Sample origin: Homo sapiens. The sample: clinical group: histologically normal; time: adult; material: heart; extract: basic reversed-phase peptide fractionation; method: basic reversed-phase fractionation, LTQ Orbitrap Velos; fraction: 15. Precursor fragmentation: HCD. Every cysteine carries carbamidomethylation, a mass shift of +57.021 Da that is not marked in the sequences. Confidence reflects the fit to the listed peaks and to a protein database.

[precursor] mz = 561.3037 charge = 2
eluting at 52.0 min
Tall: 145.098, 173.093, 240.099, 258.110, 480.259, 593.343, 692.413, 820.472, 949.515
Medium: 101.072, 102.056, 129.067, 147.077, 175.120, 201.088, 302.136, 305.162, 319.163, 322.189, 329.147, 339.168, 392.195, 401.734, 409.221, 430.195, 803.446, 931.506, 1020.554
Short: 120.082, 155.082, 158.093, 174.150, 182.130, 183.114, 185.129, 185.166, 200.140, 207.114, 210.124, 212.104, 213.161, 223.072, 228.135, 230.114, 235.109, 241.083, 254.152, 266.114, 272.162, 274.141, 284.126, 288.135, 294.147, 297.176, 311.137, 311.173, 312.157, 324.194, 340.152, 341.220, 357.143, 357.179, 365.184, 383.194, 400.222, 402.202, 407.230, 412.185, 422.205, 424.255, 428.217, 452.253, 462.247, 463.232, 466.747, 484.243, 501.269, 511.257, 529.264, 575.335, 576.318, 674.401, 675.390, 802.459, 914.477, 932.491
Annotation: y1+ = 175.120, y2+ = 322.189, y3+ = 409.221, y4+ = 480.259, y5+ = 593.343, y5++ = 297.176, y6+ = 692.413, y7+ = 820.472, y8+ = 949.515, y9+ = 1020.554, b2+ = 173.093, b3+ = 302.136, b4+ = 430.195, b5+ = 529.264, y1-NH3+ = 158.093, y2-NH3+ = 305.162, y3-NH3+ = 392.195, y4-H2O+ = 462.247, y4-NH3+ = 463.232, y5-H2O+ = 575.335, y5-NH3+ = 576.318, y6-H2O+ = 674.401, y6-NH3+ = 675.390, y7-H2O+ = 802.459, y7-NH3+ = 803.446, y7-H2O++ = 401.734, y8-H2O+ = 931.506, y8-NH3+ = 932.491, y8-NH3++ = 466.747, b2-H2O+ = 155.082, b3-H2O+ = 284.126, b4-H2O+ = 412.185, b5-H2O+ = 511.257, a2+ = 145.098, a3+ = 274.141, a4+ = 402.202, a5+ = 501.269, int(IA) = 185.129, int(VI-CO) = 185.166, int(QV-CO) = 200.140, int(AE) = 201.088, int(SF-CO) = 207.114, int(VI) = 213.161, int(QV) = 228.135, int(EQ-CO) = 230.114, int(SF) = 235.109, int(EQ-H2O) = 240.099, int(IAS-H2O) = 254.152, int(EQ) = 258.110, int(IAS) = 272.162, int(AEQ-H2O) = 311.137, int(AEQ) = 329.147, int(EQV-H2O) = 339.168, int(QVI) = 341.220, int(EQV) = 357.179, int(AEQV) = 428.217, Imm-Q = 101.072, Imm-E = 102.056, Imm-F = 120.082
Match: TAEQVIASFR
Posterior probability: 0.99
Formula: C49H80N14O16
Calculated mass: 1120.5877 Da
Error: +4.6 ppm
Species: Homo sapiens
Stretches of unproven order: none